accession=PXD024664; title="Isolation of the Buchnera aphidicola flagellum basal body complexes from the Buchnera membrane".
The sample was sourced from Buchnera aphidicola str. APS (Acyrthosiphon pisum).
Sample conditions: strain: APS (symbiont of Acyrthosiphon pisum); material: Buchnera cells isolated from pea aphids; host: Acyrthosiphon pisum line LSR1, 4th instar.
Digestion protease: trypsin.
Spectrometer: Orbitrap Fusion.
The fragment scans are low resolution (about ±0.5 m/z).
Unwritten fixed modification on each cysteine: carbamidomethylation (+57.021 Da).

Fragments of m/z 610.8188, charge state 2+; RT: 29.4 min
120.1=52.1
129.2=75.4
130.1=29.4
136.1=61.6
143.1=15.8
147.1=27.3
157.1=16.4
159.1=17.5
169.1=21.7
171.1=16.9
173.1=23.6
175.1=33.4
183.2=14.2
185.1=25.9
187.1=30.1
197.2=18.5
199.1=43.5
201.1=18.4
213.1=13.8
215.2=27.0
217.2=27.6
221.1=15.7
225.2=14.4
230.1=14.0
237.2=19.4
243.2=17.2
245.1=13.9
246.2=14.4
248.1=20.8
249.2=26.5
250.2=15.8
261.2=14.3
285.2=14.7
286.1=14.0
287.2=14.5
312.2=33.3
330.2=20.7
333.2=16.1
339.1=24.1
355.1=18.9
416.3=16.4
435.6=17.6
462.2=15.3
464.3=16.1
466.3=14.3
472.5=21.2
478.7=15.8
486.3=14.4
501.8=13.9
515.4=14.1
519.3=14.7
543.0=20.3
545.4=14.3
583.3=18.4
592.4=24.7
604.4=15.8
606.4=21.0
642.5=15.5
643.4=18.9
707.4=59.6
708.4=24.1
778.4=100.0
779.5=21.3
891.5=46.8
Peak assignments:
| m/z | ion |
|---|---|
| 175.1 | y1 |
| 519.3 | y4 |
| 606.4 | y5 |
| 707.4 | y6 |
| 778.4 | y7 |
| 891.5 | y8 |
| 217.2 | b2 |
| 330.2 | b3 |
| 157.1 | y1-18 |
| 199.1 | b2-18 |
| 312.2 | b3-18 |
| 708.4 | y6 iso1 |
| 779.5 | y7 iso1 |
Rank 1: ESLLATSNMVR (99%)
Mass error: -0.0 ppm
Explained intensity: 30%
Bond coverage: 7 of 10
Protein match: Pyridoxal phosphate homeostasis protein (BU549, P57614)
Protein positions: 182-192